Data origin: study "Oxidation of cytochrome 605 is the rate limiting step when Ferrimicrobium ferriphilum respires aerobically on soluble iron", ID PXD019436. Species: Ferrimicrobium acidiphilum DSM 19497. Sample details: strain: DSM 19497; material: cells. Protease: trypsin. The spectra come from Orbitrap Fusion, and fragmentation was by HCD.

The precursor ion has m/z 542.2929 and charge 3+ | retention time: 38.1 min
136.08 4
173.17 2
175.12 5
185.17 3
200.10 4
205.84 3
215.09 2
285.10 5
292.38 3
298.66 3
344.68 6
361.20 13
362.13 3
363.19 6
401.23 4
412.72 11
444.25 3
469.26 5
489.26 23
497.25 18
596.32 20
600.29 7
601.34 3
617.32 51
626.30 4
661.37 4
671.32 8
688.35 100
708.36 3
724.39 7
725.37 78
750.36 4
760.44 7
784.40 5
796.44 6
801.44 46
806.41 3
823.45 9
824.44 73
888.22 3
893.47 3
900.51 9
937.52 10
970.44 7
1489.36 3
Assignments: y1 175.12; int(AQ) 200.10; b2 285.10; b5++ 298.66; y5++ 344.68; y2 361.20; b6++ 363.19; y6++ 401.23; b7++ 412.72; b8++ 469.26; y3 489.26; b4 497.25; b5 596.32; y4-NH3 600.29; y4 617.32; b6-CH4SO 661.37; y5-NH3 671.32; y5 688.35; b6 725.37; b7-CH4SO 760.44; a7 796.44; y6 801.44; b7 824.44; y7 900.51; b8 937.52
Matches:
* HM(ox)LVVQ(deam)VIAQQWR: 0.95
Theoretical neutral mass: 1623.8555 Da
Error: +0.8 ppm
Share of listed intensity explained: 87%
Backbone bonds with an ion: 10 of 12
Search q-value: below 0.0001
Source protein: cytochrome-c oxidase (ctaC2, A0A0D8FR91)
Location: 150-162
Measured neutral mass: 1623.857 Da